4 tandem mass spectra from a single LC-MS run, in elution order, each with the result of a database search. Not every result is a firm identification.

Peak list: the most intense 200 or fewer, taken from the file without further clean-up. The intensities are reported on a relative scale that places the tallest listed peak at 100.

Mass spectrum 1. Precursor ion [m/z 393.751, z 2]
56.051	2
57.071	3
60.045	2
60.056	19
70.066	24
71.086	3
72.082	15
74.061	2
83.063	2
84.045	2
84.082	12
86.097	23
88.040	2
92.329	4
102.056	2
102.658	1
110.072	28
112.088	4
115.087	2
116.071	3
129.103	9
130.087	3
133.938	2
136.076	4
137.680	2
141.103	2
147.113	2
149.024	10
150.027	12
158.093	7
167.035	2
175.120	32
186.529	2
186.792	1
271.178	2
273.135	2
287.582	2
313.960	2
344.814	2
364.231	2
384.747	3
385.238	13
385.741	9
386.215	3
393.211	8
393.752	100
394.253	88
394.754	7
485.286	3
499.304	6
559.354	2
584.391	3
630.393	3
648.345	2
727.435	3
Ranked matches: no peptide assigned

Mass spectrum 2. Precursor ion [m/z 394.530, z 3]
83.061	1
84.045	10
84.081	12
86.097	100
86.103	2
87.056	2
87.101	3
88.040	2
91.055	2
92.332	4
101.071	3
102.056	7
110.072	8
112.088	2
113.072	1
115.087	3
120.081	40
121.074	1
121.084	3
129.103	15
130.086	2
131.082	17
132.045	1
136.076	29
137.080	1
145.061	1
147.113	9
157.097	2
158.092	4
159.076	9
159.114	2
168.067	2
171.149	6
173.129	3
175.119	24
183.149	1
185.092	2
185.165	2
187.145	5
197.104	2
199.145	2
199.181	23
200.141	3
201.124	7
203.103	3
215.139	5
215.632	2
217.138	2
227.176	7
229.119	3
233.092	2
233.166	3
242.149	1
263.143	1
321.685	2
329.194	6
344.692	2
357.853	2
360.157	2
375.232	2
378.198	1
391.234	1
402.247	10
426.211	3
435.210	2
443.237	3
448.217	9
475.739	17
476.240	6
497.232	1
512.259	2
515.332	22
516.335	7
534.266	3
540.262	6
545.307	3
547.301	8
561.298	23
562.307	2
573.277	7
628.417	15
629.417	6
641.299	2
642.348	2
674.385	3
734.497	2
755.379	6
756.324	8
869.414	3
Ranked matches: no reliable match

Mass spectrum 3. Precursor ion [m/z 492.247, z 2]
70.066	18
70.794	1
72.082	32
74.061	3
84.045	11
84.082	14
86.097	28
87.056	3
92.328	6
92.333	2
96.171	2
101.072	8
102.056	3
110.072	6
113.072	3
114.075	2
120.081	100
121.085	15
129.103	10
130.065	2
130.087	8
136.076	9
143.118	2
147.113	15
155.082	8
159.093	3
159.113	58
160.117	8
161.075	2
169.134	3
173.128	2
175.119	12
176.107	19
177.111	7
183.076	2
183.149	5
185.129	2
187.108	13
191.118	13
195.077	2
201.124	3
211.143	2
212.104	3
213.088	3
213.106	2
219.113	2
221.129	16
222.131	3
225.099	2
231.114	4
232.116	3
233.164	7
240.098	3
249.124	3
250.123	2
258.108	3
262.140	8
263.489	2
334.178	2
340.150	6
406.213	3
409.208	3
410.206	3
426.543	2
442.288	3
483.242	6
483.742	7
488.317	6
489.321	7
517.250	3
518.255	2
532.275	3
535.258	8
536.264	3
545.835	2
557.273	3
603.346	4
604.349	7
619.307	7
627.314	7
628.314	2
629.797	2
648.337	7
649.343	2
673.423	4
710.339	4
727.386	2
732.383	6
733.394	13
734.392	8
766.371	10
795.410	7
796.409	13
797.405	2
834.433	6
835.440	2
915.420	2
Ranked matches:
- QEVAFFDK (prob. 0.75)
Fragment annotation: 120.081 (immonium F), 72.082 (immonium V), 147.113 (y1), 121.085 (immonium F 13C), 84.082 (immonium K-NH3), 84.045 (immonium E-H2O), 129.103 (y1-H2O), 130.087 (y1-NH3), 101.072 (a1), 262.140 (y2), 627.314 (y5), 483.742 (precursor-H2O(2+) 13C), 483.242 (precursor-H2O(2+)), 340.150 (b3-NH3), 258.108 (b2), 409.208 (y3), 240.098 (b2-H2O), 102.056 (immonium E), 410.206 (b4-H2O), 557.273 (b5-H2O), 628.314 (y5 13C)

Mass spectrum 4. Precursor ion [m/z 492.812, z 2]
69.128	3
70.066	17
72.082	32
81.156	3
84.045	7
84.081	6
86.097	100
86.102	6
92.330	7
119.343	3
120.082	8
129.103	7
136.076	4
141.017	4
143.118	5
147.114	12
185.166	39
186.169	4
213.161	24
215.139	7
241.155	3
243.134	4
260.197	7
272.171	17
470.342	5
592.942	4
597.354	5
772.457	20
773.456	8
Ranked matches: no reliable match

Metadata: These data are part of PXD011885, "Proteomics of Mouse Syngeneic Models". Origin (species): Mus musculus. Digested with trypsin. Instrument: Q Exactive; fragmentation: HCD.